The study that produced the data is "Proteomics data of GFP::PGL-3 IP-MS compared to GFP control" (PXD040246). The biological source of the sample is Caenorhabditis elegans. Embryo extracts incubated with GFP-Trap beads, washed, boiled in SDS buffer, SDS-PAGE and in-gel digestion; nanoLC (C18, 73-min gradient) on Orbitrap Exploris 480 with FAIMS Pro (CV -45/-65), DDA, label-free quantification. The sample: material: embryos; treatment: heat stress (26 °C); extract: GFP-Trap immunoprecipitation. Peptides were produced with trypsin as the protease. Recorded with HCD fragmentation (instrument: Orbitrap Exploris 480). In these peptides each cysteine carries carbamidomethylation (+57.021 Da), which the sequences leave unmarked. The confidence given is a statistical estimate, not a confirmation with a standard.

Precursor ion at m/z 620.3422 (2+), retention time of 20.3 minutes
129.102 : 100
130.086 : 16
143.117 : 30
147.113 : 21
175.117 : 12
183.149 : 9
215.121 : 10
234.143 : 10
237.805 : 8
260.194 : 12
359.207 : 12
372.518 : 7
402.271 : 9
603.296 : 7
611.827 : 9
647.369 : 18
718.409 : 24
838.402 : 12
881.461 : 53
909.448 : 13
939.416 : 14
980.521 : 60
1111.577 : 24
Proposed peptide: KMVYASSAAAIK
Match confidence: secure, 99%
Modified residues: none | Theoretical neutral mass: 1238.6693 Da | Error: +0.4 ppm | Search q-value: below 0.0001 | Protein's organism: Caenorhabditis elegans | Neutral mass: 1238.670 Da | Stretches of unproven order: M2-V3, S6-A8
Peak labels: 147.113 = y1 | 260.194 = y2 | 402.271 = y4 | 647.369 = y7 | 718.409 = y8 | 881.461 = y9 | 1111.577 = y11 | 359.207 = b3 | 838.402 = b8 | 909.448 = b9 | 129.102 = y1-H2O | 130.086 = y1-NH3 | 611.827 = precursor-NH3++